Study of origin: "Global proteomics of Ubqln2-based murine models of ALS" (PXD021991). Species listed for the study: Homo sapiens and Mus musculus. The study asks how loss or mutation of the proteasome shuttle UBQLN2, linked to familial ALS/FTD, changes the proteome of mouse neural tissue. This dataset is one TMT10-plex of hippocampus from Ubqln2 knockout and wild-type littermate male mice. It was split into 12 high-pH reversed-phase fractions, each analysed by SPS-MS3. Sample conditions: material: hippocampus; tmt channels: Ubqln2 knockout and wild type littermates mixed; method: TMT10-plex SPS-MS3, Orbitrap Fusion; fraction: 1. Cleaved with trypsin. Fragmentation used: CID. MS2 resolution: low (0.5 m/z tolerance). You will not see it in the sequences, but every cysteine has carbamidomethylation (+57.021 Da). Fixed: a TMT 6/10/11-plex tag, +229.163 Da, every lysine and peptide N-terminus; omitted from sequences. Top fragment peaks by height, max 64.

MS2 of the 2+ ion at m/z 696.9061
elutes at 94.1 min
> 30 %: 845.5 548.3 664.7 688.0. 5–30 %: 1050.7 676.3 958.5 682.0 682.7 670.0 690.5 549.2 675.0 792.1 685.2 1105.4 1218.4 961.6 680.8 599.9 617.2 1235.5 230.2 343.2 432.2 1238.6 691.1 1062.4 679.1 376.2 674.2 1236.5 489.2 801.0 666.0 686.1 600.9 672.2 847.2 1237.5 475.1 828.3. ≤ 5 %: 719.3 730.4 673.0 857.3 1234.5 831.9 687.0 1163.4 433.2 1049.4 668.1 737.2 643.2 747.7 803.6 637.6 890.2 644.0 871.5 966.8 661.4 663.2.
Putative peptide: TTANLDLFLR, high
Molecular formula: C60[13C]4H106N15[15N]O18 | Calculated monoisotopic mass: 1391.7976 Da | Matched intensity: 44% | Bonds covered: 8 of 9 | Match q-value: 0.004 | Measured neutral mass: 1391.798 Da | Residues whose order the peaks leave open: A3-N4
Peak identities: y4 = 548.3 | y5 = 663.2 | y8 = 961.6 | y9 = 1062.4 | b2 = 432.2 | b4 = 617.2 | b5 = 730.4 | b6 = 845.5 | b7 = 958.5 | b8 = 1105.4 | b9 = 1218.4 | b6-NH3 = 828.3 | p-H2O^2 = 688.0 | y4 M+1 = 549.2